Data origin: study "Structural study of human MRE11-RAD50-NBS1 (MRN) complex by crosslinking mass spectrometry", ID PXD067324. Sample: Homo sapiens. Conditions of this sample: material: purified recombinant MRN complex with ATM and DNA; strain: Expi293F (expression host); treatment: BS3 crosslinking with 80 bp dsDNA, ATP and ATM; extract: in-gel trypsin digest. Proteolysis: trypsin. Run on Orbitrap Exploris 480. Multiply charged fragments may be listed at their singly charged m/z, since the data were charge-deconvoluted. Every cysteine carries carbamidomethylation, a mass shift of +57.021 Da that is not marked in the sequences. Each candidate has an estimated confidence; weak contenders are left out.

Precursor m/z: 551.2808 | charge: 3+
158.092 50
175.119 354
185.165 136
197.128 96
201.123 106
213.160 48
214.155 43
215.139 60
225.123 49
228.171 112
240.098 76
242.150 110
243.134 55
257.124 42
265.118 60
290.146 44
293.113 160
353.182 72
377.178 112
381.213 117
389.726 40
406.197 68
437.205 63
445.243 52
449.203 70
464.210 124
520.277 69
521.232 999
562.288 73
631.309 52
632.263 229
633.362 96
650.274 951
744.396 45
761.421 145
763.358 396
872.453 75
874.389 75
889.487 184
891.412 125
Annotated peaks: y1 +R (175.119), y2 +D (290.146), y3 +S (377.178), y4 +S (464.210), y5 +G (521.232), y6 +E (650.274), y7 +L (763.358), y8 +Q (891.412), y11(2+) +ELQ (631.309), b2 +VK (228.171), b4 +YE (520.277), b5 +L (633.362), b6 +Q (761.421), b6(2+) (381.213), b7(2+) +Q (445.243), y1-17 (158.092), y6-18 (632.263), y8-17 (874.389), y8-18(2+) (437.205), b6-17 (744.396), b7-17 (872.453), internal LQ-28 (214.155), internal EL-28 (215.139), internal EL-18 (225.123), internal LQ (242.150), internal EL (243.134), internal QQ (257.124), internal YE-28 (265.118), internal YE (293.113), internal YEL (406.197)
Possible peptides:
1) VKYELQQLEGSSDR: confident, 99%
Modifications: none; Precursor mass error: -0.4 ppm; Organism: Homo sapiens; Observed mass: 1650.821 Da; Order not shown by the fragments: V1-K2